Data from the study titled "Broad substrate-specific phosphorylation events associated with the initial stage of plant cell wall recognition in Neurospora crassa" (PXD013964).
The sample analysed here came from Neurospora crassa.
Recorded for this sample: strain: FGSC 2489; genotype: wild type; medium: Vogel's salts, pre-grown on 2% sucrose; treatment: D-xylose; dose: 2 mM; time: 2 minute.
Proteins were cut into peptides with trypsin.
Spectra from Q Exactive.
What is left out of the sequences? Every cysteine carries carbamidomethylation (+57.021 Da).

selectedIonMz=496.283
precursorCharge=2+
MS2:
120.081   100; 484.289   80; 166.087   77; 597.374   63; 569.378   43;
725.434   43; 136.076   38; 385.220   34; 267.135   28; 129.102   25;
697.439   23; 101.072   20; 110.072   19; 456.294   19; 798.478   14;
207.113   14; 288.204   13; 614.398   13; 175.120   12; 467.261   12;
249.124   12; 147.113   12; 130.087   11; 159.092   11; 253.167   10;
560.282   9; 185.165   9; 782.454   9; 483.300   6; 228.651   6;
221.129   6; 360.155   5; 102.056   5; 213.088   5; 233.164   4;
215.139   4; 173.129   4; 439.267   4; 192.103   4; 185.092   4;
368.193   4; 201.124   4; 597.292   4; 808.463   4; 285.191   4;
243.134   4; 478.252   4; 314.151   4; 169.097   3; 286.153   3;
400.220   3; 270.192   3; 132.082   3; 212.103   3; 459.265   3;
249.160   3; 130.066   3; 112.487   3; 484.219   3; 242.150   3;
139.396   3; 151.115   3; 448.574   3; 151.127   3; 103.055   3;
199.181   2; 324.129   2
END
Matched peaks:
166.087	y1
267.135	y2
270.192	b2
385.220	b3
484.289	b4
597.374	b5
725.434	b6
249.124	y2-H2O
253.167	b2-NH3
368.193	b3-NH3
467.261	b4-NH3
808.463	b7-H2O
456.294	a4
569.378	a5
697.439	a6
242.150	internal-IQ
101.072	immonium Q
120.081	immonium F
Suggested sequence: LRDVIQTF (99%)
Mods: none
Formula: C45H74N12O13
Calculated mass: 990.5498 Da
Cleavages seen: 6 of 7
Protein's organism: Neurospora crassa
Observed mass: 990.551 Da